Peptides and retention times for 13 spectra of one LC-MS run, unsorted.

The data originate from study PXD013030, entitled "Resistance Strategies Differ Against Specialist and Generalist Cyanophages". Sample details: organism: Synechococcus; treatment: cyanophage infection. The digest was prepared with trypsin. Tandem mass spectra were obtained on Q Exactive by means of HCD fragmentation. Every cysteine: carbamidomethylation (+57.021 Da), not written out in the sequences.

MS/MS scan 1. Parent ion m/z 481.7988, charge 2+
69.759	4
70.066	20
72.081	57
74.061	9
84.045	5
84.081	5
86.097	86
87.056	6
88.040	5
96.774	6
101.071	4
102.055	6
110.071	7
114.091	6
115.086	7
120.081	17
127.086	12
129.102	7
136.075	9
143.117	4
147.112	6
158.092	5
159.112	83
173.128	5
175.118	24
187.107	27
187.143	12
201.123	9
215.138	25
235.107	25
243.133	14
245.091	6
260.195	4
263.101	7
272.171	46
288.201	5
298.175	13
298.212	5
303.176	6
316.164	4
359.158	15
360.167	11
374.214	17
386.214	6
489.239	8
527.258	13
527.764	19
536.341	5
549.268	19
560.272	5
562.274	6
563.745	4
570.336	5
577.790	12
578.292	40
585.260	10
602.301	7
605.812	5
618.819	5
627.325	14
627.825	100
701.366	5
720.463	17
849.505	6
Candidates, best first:
#1 LEAILYLK | almost certain, 98%
Marked peaks: 147.112 is y1, 260.195 is y2, 536.341 is y4, 720.463 is y6, 849.505 is y7, 243.133 is b2, 129.102 is y1-H2O, 215.138 is a2, 84.045 is Imm-E-H2O, 84.081 is Imm-K-NH3, 86.097 is Imm-L/I, 102.055 is Imm-E, 136.075 is Imm-Y
Retention time: 170.2 min

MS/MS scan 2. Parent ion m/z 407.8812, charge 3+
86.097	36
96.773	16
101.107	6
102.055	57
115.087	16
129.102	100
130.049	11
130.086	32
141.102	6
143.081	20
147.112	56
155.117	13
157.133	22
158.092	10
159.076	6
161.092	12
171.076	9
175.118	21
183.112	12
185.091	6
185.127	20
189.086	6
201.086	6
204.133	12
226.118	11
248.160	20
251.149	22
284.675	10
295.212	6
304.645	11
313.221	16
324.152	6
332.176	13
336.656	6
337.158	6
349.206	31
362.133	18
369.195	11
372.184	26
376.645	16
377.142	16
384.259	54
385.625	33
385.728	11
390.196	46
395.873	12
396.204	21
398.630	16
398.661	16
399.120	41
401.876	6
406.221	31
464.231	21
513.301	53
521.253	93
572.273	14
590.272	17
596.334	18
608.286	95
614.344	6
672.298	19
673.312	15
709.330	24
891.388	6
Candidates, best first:
#1 KALAETSGDTTK | almost certain, 99%
Marked peaks: 147.112 is y1, 248.160 is y2, 349.206 is y3, 464.231 is y4, 521.253 is y5, 608.286 is y6, 304.645 is y6 2+, 709.330 is y7, 313.221 is b3, 384.259 is b4, 513.301 is b5, 614.344 is b6, 129.102 is y1-H2O, 130.086 is y1-NH3, 332.176 is y3-NH3, 590.272 is y6-H2O, 891.388 is y9-H2O, 183.112 is b2-NH3, 295.212 is b3-H2O, 596.334 is b6-H2O, 101.107 is a1, 401.876 is precursor-H2O 3+, 157.133 is internal-AL-CO, 161.092 is internal-TS-CO, 171.076 is internal-TS-H2O, 185.127 is internal-AL, 189.086 is internal-TS, 201.086 is internal-AE, 86.097 is Imm-L/I, 102.055 is Imm-E
Retention time: 48.0 min

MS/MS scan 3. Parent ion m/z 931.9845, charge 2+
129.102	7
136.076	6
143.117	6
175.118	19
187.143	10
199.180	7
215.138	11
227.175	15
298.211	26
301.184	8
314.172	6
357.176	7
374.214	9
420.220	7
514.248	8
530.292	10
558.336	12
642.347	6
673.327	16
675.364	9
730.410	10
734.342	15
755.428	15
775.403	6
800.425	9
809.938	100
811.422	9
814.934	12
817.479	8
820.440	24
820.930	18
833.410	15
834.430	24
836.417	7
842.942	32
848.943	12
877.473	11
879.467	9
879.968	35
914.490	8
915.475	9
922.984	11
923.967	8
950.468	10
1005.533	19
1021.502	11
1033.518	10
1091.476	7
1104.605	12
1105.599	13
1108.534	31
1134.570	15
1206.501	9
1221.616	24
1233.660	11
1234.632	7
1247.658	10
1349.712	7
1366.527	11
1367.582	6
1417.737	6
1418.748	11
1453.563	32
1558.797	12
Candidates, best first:
#1 LEAAEKLSANYDAIAQR | almost certain, 99%
Marked peaks: 175.118 is y1, 374.214 is y3, 558.336 is y5, 836.417 is y7, 950.468 is y8, 1021.502 is y9, 1108.534 is y10, 1221.616 is y11, 1349.712 is y12, 675.364 is y12 2+, 775.403 is y14 2+, 314.172 is b3, 514.248 is b5, 642.347 is b6, 755.428 is b7, 215.138 is a2, 922.984 is precursor-H2O 2+, 136.076 is Imm-Y
Retention time: 141.9 min

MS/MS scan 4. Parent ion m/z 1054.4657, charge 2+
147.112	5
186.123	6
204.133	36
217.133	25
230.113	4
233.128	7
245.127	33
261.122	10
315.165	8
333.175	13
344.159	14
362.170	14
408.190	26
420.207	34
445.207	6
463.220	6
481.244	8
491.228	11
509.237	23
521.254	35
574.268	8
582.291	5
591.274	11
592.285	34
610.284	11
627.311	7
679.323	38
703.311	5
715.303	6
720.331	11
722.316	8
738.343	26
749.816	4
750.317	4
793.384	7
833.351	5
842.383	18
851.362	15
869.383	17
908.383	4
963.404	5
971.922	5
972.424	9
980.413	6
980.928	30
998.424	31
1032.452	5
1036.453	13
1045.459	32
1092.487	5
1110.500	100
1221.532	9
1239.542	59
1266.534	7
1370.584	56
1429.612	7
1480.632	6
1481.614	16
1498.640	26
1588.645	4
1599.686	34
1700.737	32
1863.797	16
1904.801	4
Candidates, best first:
#1 FPYTTQMEGPNYSATSEGK | almost certain, 99%
Marked peaks: 147.112 is y1, 204.133 is y2, 333.175 is y3, 420.207 is y4, 521.254 is y5, 592.285 is y6, 679.323 is y7, 842.383 is y8, 1110.500 is y11, 1239.542 is y12, 1370.584 is y13, 1498.640 is y14, 1599.686 is y15, 1700.737 is y16, 1863.797 is y17, 980.928 is y18 2+, 245.127 is b2, 408.190 is b3, 509.237 is b4, 610.284 is b5, 738.343 is b6, 869.383 is b7, 998.424 is b8, 1266.534 is b11, 1429.612 is b12, 1904.801 is b17, 186.123 is y2-H2O, 315.165 is y3-H2O, 1036.453 is y10-NH3, 1092.487 is y11-H2O, 1221.532 is y12-H2O, 1480.632 is y14-H2O, 1481.614 is y14-NH3, 971.922 is y18-H2O 2+, 972.424 is y18-NH3 2+, 491.228 is b4-H2O, 720.331 is b6-H2O, 980.413 is b8-H2O, 217.133 is a2, 481.244 is a4, 582.291 is a5, 1045.459 is precursor-H2O 2+, 230.113 is internal-TQ, 233.128 is internal-PY-CO, 261.122 is internal-PY, 344.159 is internal-PYT-H2O, 362.170 is internal-PYT, 463.220 is internal-PYTT, 591.274 is internal-PYTTQ, 722.316 is internal-PYTTQM
Retention time: 144.5 min

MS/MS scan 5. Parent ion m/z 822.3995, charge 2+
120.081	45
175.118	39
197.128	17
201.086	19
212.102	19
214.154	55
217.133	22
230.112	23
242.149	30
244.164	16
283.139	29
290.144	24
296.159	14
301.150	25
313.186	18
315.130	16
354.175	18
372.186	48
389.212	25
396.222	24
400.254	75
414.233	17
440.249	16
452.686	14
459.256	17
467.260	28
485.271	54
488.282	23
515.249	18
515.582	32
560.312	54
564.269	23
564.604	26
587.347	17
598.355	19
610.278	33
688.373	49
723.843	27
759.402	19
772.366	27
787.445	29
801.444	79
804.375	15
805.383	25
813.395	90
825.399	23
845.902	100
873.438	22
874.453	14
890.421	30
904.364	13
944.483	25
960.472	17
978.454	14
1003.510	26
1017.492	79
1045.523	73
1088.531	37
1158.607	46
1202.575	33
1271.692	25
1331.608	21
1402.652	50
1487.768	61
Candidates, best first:
#1 QIAENAGSNGDVVVDR | almost certain, 99%
Marked peaks: 175.118 is y1, 290.144 is y2, 389.212 is y3, 488.282 is y4, 587.347 is y5, 759.402 is y7, 873.438 is y8, 960.472 is y9, 1017.492 is y10, 1088.531 is y11, 1202.575 is y12, 1331.608 is y13, 1402.652 is y14, 242.149 is b2, 313.186 is b3, 372.186 is y3-NH3, 296.159 is b3-NH3, 610.278 is b6-NH3, 214.154 is a2, 813.395 is precursor-H2O 2+, 315.130 is internal-AEN
Retention time: 96.5 min

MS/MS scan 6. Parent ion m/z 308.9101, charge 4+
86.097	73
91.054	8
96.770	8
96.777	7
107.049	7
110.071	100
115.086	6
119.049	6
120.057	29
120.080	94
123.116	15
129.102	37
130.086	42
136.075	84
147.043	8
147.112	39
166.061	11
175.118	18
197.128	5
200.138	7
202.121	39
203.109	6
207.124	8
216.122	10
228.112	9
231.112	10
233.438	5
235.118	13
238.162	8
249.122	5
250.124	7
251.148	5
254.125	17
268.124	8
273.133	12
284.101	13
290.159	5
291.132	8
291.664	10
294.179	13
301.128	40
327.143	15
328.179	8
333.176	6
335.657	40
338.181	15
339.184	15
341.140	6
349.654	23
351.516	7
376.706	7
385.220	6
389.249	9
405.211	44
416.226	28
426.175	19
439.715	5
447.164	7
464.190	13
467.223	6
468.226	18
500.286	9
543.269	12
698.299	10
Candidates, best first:
#1 YHYPHLQFK | almost certain, 99%
Marked peaks: 147.112 is y1, 294.179 is y2, 385.220 is y6 2+, 301.128 is b2, 464.190 is b3, 698.299 is b5, 349.654 is b5 2+, 233.438 is b5 3+, 129.102 is y1-H2O, 130.086 is y1-NH3, 405.211 is y3-NH3, 203.109 is y3-NH3 2+, 328.179 is y5-NH3 2+, 376.706 is y6-NH3 2+, 273.133 is a2, 207.124 is internal-PH-CO, 235.118 is internal-PH, 251.148 is internal-HL, 86.097 is Imm-L/I, 110.071 is Imm-H, 120.080 is Imm-F, 136.075 is Imm-Y
Retention time: 121.6 min

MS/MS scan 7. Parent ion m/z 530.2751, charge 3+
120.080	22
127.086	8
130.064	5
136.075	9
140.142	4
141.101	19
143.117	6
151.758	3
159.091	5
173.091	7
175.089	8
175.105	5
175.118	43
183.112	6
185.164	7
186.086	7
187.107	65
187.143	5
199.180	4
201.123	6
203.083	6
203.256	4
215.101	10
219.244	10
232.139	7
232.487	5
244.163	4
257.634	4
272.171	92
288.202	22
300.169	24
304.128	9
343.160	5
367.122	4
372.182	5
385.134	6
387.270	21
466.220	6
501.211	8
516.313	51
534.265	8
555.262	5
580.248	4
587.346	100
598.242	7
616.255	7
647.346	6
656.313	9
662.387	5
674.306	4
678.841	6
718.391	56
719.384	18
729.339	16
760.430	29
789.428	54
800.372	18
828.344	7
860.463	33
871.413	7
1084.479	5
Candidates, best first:
#1 DVQGSELAAMAEVLR | highly likely, 90%
Marked peaks: 175.118 is y1, 288.202 is y2, 387.270 is y3, 516.313 is y4, 587.346 is y5, 718.391 is y6, 789.428 is y7, 860.463 is y8, 215.101 is b2, 343.160 is b3, 616.255 is b6, 729.339 is b7, 800.372 is b8, 871.413 is b9, 678.841 is y13-H2O 2+, 598.242 is b6-H2O, 187.107 is a2, 175.089 is internal-AM-CO, 186.086 is internal-QG, 203.083 is internal-AM
Retention time: 222.7 min

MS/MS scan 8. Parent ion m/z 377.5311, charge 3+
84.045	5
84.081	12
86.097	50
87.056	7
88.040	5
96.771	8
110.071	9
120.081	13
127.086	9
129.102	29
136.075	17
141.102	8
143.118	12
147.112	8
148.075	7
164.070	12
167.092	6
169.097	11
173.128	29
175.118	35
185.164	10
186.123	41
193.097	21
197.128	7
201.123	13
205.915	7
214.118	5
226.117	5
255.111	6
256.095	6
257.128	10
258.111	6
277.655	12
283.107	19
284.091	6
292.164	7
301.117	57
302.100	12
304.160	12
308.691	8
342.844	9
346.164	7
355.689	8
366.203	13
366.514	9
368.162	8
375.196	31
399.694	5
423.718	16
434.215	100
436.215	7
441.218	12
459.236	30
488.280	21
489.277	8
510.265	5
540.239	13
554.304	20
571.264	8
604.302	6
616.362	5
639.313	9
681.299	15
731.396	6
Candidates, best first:
#1 NVADDKLAER | almost certain, 99%
Marked peaks: 175.118 is y1, 304.160 is y2, 375.196 is y3, 488.280 is y4, 308.691 is y5 2+, 731.396 is y6, 366.203 is y6 2+, 423.718 is y7 2+, 459.236 is y8 2+, 214.118 is b2, 87.056 is a1, 186.123 is a2, 84.045 is Imm-E-H2O, 84.081 is Imm-K-NH3, 86.097 is Imm-L/I, 88.040 is Imm-D
Retention time: 66.3 min

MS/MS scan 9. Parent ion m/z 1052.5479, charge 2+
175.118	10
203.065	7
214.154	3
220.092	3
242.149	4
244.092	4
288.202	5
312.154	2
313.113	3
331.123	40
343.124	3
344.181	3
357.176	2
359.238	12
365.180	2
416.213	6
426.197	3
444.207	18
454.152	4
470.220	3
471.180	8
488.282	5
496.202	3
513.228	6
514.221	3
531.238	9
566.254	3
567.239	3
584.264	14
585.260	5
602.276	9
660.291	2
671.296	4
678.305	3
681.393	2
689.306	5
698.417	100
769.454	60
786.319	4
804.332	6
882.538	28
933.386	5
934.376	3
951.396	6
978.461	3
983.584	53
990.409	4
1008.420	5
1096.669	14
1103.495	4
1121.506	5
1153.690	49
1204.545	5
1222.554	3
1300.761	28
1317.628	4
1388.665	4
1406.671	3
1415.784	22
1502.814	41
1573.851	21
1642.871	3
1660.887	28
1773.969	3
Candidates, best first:
#1 SDQLSASDFGLTLAPLEALR | almost certain, 99%
Marked peaks: 175.118 is y1, 288.202 is y2, 359.238 is y3, 488.282 is y4, 698.417 is y6, 769.454 is y7, 882.538 is y8, 983.584 is y9, 1096.669 is y10, 1153.690 is y11, 1300.761 is y12, 1415.784 is y13, 1502.814 is y14, 1573.851 is y15, 1660.887 is y16, 1773.969 is y17, 203.065 is b2, 331.123 is b3, 444.207 is b4, 531.238 is b5, 602.276 is b6, 689.306 is b7, 804.332 is b8, 951.396 is b9, 1008.420 is b10, 1121.506 is b11, 1222.554 is b12, 1406.671 is b14, 681.393 is y6-NH3, 1642.871 is y16-H2O, 313.113 is b3-H2O, 426.197 is b4-H2O, 513.228 is b5-H2O, 584.264 is b6-H2O, 671.296 is b7-H2O, 786.319 is b8-H2O, 933.386 is b9-H2O, 934.376 is b9-NH3, 990.409 is b10-H2O, 1103.495 is b11-H2O, 1204.545 is b12-H2O, 1317.628 is b13-H2O, 1388.665 is b14-H2O, 416.213 is a4, 214.154 is internal-QL-CO, 242.149 is internal-QL, 244.092 is internal-DQ, 357.176 is internal-DQL
Retention time: 229.5 min

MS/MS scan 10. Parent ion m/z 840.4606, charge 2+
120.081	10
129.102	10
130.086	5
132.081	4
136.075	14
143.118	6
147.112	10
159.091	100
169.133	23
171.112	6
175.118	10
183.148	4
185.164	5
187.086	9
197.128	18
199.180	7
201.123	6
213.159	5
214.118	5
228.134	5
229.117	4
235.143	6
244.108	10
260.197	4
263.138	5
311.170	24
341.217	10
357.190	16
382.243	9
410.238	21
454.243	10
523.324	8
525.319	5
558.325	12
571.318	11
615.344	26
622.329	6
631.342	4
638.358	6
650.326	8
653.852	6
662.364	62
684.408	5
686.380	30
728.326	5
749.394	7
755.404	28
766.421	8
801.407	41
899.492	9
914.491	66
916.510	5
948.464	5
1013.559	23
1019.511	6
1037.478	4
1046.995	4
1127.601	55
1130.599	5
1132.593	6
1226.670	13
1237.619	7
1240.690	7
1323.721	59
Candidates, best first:
#1 LGWPVNVLDAGPSNIK | almost certain, 99%
Marked peaks: 147.112 is y1, 260.197 is y2, 558.325 is y5, 615.344 is y6, 686.380 is y7, 801.407 is y8, 914.491 is y9, 1013.559 is y10, 1127.601 is y11, 1226.670 is y12, 1323.721 is y13, 662.364 is y13 2+, 755.404 is y14 2+, 171.112 is b2, 357.190 is b3, 454.243 is b4, 766.421 is b7, 129.102 is y1-H2O, 130.086 is y1-NH3, 653.852 is y13-NH3 2+, 650.326 is b6-NH3, 749.394 is b7-NH3, 143.118 is a2, 169.133 is internal-PV-CO, 185.164 is internal-VL-CO, 197.128 is internal-PV, 201.123 is internal-LD-CO, 213.159 is internal-VL, 214.118 is internal-VN, 228.134 is internal-NI, 229.117 is internal-LD, 244.108 is internal-GW, 311.170 is internal-PVN, 410.238 is internal-PVNV, 523.324 is internal-PVNVL, 159.091 is Imm-W
Retention time: 209.2 min

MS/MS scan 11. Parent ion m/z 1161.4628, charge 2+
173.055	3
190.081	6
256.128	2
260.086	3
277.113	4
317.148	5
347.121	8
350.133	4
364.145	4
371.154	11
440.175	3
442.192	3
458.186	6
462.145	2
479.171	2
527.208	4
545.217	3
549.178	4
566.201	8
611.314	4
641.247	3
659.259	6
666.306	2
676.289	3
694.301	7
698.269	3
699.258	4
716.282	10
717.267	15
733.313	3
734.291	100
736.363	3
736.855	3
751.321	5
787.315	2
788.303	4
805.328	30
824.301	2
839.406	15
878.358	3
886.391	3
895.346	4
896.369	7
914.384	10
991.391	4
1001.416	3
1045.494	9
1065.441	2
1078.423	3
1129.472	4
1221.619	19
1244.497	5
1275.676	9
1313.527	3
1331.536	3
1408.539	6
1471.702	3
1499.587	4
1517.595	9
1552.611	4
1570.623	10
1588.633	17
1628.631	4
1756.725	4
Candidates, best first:
#1 YADSSGLGYSQDSGEAPASDSSNG | almost certain, 99%
Marked peaks: 190.081 is y2, 277.113 is y3, 364.145 is y4, 479.171 is y5, 566.201 is y6, 734.291 is y8, 805.328 is y9, 991.391 is y11, 1078.423 is y12, 1408.539 is y15, 1628.631 is y17, 350.133 is b3, 694.301 is b7, 751.321 is b8, 914.384 is b9, 1001.416 is b10, 1129.472 is b11, 1244.497 is b12, 1331.536 is b13, 1517.595 is b15, 1588.633 is b16, 1756.725 is b18, 173.055 is y2-NH3, 260.086 is y3-NH3, 347.121 is y4-NH3, 462.145 is y5-NH3, 549.178 is y6-NH3, 716.282 is y8-H2O, 717.267 is y8-NH3, 787.315 is y9-H2O, 788.303 is y9-NH3, 676.289 is b7-H2O, 733.313 is b8-H2O, 896.369 is b9-H2O, 1313.527 is b13-H2O, 1499.587 is b15-H2O, 1570.623 is b16-H2O, 666.306 is a7, 886.391 is a9, 256.128 is internal-PAS, 371.154 is internal-PASD, 458.186 is internal-PASDS, 545.217 is internal-PASDSS
Retention time: 116.6 min

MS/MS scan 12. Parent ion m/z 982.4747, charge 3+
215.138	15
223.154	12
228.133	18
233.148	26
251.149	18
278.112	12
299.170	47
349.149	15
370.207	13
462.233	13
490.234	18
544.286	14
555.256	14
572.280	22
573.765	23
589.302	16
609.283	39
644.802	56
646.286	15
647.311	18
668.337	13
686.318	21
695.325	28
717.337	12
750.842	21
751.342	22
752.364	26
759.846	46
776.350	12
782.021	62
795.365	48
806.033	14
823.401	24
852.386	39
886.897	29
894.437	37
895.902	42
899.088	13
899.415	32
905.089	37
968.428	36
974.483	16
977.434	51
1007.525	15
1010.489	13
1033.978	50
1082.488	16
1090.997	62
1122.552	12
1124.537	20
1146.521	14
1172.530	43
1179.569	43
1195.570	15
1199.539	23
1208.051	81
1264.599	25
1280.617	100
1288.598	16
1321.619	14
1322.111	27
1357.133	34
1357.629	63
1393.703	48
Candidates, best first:
#1 HIQSNHGLSGDAATEANSYINYAINALT | almost certain, 99%
Marked peaks: 233.148 is y2, 899.088 is y26 3+, 251.149 is b2, 717.337 is b6, 974.483 is b9, 1146.521 is b11, 573.765 is b11 2+, 609.283 is b12 2+, 1288.598 is b13, 644.802 is b13 2+, 695.325 is b14 2+, 759.846 is b15 2+, 795.365 is b16 2+, 852.386 is b17 2+, 895.902 is b18 2+, 977.434 is b19 2+, 1033.978 is b20 2+, 1090.997 is b21 2+, 1172.530 is b22 2+, 1208.051 is b23 2+, 1264.599 is b24 2+, 1321.619 is b25 2+, 1357.133 is b26 2+, 215.138 is y2-H2O, 686.318 is b14-H2O 2+, 750.842 is b15-H2O 2+, 886.897 is b18-H2O 2+, 968.428 is b19-H2O 2+, 1082.488 is b21-NH3 2+, 223.154 is a2, 228.133 is internal-IN, 278.112 is internal-NY, 299.170 is internal-AIN, 349.149 is internal-NYA, 370.207 is internal-AINA, 462.233 is internal-INYA, 751.342 is b15-H2O 2+ iso1, 899.415 is y26 3+ iso1, 1322.111 is b25 2+ iso1, 1357.629 is b26 2+ iso1
Retention time: 228.6 min

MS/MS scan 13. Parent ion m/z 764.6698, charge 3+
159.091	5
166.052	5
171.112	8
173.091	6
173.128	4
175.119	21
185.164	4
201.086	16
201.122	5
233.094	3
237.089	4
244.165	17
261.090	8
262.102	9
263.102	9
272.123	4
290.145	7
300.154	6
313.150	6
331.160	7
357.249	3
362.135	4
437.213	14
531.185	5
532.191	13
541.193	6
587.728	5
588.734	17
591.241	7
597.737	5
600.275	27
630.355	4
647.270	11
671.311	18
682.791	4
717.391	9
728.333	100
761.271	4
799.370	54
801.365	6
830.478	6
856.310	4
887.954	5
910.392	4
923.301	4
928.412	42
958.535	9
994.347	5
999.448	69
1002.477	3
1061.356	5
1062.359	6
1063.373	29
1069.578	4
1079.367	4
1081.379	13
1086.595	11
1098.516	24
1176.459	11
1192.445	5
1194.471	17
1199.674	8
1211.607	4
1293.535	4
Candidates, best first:
#1 M[+15.9949]ETTQGDCAALVAEAGAYFDR | almost certain, 99%
Marked peaks: 175.119 is y1, 290.145 is y2, 437.213 is y3, 600.275 is y4, 671.311 is y5, 728.333 is y6, 799.370 is y7, 928.412 is y8, 999.448 is y9, 1098.516 is y10, 1211.607 is y11, 1081.379 is b10, 1194.471 is b11, 1293.535 is b12, 910.392 is y8-H2O, 761.271 is b7-H2O, 1063.373 is b10-H2O, 1176.459 is b11-H2O, 171.112 is internal-VA, 173.091 is internal-AE-CO, 201.086 is internal-AE, 263.102 is internal-FD, 272.123 is internal-AEA, 300.154 is internal-VAE, 313.150 is internal-TTQ-H2O, 331.160 is internal-TTQ
Retention time: 213.5 min